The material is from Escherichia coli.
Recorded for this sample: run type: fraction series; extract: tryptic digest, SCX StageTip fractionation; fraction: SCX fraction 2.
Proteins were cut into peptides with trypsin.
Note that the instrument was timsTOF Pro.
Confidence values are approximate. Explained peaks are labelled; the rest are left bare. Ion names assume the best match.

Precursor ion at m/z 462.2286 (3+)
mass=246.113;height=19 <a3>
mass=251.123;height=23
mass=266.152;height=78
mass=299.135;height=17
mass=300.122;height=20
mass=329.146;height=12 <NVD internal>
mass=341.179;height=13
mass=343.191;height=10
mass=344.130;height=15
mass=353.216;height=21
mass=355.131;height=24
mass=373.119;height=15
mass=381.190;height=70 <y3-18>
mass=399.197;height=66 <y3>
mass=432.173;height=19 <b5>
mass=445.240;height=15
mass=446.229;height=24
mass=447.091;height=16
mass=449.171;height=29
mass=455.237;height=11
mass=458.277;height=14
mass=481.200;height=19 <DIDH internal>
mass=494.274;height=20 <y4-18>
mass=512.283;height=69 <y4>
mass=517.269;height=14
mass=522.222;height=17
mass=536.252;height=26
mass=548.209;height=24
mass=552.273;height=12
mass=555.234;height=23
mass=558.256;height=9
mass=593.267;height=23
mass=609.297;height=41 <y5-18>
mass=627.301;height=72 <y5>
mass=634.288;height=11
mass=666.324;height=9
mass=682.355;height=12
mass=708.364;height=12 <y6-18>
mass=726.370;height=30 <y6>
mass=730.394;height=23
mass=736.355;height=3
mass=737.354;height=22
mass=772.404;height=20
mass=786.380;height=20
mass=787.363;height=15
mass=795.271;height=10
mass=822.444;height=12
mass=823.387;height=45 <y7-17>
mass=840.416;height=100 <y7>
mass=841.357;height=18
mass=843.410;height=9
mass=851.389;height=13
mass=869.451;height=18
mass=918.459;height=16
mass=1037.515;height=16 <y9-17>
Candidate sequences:
#1 DASGTINVDIDHK, 99%
Modified residues: none; Precursor mass error: +0.7 ppm; Matched intensity: 46%; Bonds covered: 6 of 12; Source protein: Protein YgiW (ygiW, P0ADU6); Organism: Escherichia coli; Measured neutral mass: 1383.664 Da; Order not shown by the fragments: D1-T5, D11-K13